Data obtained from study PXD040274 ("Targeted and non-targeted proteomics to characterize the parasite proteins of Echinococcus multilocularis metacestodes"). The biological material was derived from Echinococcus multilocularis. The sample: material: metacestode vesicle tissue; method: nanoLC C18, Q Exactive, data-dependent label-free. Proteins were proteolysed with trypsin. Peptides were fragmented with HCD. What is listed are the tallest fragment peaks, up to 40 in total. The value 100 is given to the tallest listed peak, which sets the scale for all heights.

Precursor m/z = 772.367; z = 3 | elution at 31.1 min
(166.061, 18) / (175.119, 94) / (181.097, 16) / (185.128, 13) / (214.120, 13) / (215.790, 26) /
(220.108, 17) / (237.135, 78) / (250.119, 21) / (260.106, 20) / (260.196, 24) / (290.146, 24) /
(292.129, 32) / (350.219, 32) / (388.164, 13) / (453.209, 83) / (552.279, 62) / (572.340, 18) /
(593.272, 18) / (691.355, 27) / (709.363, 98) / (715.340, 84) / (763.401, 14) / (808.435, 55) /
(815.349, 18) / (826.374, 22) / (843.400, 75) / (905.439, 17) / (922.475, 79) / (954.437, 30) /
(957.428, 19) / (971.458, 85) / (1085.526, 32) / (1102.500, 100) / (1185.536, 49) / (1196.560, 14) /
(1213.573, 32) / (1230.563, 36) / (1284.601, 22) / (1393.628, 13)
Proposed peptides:
1) VHLGSTNVNYQMQQYVYDR (confidence 0.99)
Molecular formula: C101H151N29O32S
Explained intensity: 76%
Bonds covered: 14 of 18
From protein: Small ribosomal subunit protein uS2 (EmuJ_000720100, A0A068Y4E0)
Species: Echinococcus multilocularis
Precursor neutral mass: 2314.079 Da
What each peak is: 175.12 (y1); 290.15 (y2); 453.21 (y3); 552.28 (y4); 715.34 (y5); 843.40 (y6); 971.46 (y7); 1102.50 (y8); 1230.56 (y9); 1393.63 (y10); 237.14 (b2); 350.22 (b3); 709.36 (b7); 808.44 (b8); 922.48 (b9); 826.37 (y6-NH3); 954.44 (y7-NH3); 691.36 (b7-H2O); 1196.56 (b11-NH3); 214.12 (internal-NV); 260.11 (internal-QM); 292.13 (internal-YQ); 388.16 (internal-QMQ)